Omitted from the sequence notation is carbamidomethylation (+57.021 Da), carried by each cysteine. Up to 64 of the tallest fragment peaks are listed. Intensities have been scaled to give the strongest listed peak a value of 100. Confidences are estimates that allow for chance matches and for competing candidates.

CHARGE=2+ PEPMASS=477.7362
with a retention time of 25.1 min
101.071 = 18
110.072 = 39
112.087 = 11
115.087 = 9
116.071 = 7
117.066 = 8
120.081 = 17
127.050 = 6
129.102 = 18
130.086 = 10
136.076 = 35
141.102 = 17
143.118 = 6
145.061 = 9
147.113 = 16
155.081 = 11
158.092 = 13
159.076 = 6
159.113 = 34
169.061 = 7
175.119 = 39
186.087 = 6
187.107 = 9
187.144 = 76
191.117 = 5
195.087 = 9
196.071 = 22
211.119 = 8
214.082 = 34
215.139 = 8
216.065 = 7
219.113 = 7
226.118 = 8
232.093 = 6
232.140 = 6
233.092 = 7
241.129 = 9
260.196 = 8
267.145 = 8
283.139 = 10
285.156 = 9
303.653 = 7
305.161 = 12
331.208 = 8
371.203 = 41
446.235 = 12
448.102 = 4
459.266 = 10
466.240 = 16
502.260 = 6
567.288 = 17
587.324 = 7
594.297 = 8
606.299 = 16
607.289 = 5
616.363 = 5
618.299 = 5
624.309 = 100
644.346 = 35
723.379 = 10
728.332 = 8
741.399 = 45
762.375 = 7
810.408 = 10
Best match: GSSVGTGSFR, 99%
Calculated monoisotopic mass: 953.4567 Da | Cleavages seen: 6 of 9 | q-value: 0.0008 | Source protein: Cytochrome c biogenesis protein CcsA (ccsA, Q31QX6) | Protein's organism: Synechococcus elongatus
Ion assignments:
mz,ion
175.119,y1
466.240,y4
567.288,y5
624.309,y6
723.379,y7
810.408,y8
145.061,b2
232.093,b3
158.092,y1-NH3
305.161,y2-NH3
606.299,y6-H2O
303.653,y6-H2O²⁺
127.050,b2-H2O
214.082,b3-H2O
117.066,a2
112.087,imm(R-NH3)
120.081,imm(F)

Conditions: Sample from Synechococcus elongatus PCC 7942 = FACHB-805. Experimental condition: strain: PCC 7942; material: isolated thylakoid membranes; genotype: wild type; medium: BG11; treatment: growth light (40 µmol photons m-2 s-1); time: 14 days. Peptides were generated by digestion with trypsin. Note that the instrument was Q Exactive.